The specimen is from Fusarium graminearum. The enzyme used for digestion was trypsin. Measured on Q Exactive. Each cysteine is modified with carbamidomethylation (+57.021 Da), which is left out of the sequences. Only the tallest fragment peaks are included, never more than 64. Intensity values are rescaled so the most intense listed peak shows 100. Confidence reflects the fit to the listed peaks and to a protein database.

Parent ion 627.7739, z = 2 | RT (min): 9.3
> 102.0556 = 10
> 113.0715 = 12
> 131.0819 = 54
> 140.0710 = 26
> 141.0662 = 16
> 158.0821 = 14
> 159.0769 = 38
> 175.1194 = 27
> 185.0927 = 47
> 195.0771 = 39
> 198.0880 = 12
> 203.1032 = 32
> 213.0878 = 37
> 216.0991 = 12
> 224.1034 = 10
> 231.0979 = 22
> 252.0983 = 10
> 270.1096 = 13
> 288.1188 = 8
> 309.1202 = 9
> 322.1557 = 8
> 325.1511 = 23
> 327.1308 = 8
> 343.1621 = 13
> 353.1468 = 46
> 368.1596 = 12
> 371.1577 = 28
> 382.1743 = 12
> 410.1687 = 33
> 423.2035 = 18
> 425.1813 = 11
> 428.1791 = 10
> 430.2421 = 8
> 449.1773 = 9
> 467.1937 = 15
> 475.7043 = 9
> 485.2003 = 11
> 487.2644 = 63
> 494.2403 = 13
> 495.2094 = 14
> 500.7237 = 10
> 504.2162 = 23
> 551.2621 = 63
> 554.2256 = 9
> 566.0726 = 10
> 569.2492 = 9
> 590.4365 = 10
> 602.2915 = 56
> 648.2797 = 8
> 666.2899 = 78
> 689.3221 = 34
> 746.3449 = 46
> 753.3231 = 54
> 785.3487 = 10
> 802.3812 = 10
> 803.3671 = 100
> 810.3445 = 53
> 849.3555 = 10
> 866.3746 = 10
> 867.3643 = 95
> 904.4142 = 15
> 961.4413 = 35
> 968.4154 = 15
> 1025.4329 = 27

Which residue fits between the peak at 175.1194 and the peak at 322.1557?
The gap comes to 147.0363. The residue that fits is methionine (M) with oxidation, residue mass 147.0354.

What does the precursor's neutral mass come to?
First m/z − 1.00728, then × 2: 1253.533 Da.

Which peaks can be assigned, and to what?
175.1194 y1 +R, 322.1557 y2 +M[Oxidation], 423.2035 y3 +T, 494.2403 y4 +A, 551.2621 y5 +G, 866.3746 y9, 231.0979 b2 +ET, 288.1188 b3 +G, 430.2421 y4-CH4SO, 487.2644 y5-CH4SO, 648.2797 y6-NH3, 368.1596 y7-NH3++, 802.3812 y9-CH4SO, 849.3555 y9-NH3, 425.1813 y9-NH3++, 475.7043 y10-NH3++, 504.2162 y11-NH3++, 213.0878 b2-H2O, 270.1096 b3-H2O, 371.1577 b4-H2O, 428.1791 b5-H2O, 485.2003 b6-H2O, 102.0556 a1, 203.1032 a2, 198.0880 internal GTG-H2O, 216.0991 internal GTG

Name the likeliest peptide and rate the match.
ETGTGGSNGATM[Oxidation]R - very high

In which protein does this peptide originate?
Cytochrome c peroxidase, mitochondrial (CCP1, Q4ING3, Gibberella zeae), residues 124 to 136.

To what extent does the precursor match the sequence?
theoretical_mz=627.7726; error=+2.1 ppm.